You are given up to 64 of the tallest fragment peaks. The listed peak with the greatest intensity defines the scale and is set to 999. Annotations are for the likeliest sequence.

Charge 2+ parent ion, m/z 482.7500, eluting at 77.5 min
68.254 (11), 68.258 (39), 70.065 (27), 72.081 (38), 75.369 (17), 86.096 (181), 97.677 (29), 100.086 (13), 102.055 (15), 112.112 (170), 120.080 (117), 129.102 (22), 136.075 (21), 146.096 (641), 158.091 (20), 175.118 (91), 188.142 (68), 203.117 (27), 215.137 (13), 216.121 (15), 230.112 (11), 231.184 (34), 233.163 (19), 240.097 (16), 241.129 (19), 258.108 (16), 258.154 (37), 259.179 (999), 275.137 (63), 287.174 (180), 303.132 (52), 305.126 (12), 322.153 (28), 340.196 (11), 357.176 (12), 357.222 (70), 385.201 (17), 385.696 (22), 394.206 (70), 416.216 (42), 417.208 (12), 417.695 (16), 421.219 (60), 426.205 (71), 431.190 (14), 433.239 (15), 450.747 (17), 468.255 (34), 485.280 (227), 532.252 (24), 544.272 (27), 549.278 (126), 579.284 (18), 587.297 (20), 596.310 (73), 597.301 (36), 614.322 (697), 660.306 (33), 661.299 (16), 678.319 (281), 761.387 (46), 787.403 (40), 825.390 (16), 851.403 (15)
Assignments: 175.118 -> y1, 322.153 -> y2, 421.219 -> y3, 549.278 -> y4, 678.319 -> y5, 825.390 -> y6, 287.174 -> b2, 416.216 -> b3, 544.272 -> b4, 158.091 -> y1-NH3, 258.154 -> y2-CH4SO, 305.126 -> y2-NH3, 357.222 -> y3-CH4SO, 485.280 -> y4-CH4SO, 532.252 -> y4-NH3, 614.322 -> y5-CH4SO, 660.306 -> y5-H2O, 661.299 -> y5-NH3, 761.387 -> y6-CH4SO, 112.112 -> a1, 259.179 -> a2, 450.747 -> parent-CH4SO++, 230.112 -> internal-EQ-CO, 240.097 -> internal-EQ-H2O, 258.108 -> internal-EQ, 357.176 -> internal-EQV, 72.081 -> imm(V), 86.096 -> imm(L/I), 102.055 -> imm(E), 120.080 -> imm(F)
Peptide call: (+26)-LFEQVM(ox)R, probability 80%
Neutral mass: 963.485 Da

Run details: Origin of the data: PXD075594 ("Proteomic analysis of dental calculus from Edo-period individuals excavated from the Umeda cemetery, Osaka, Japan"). The sample was prepared from Homo sapiens. Sample conditions: material: dental calculus (archaeological). Protease for the digest: trypsin. Instrument: Q Exactive Plus, HCD.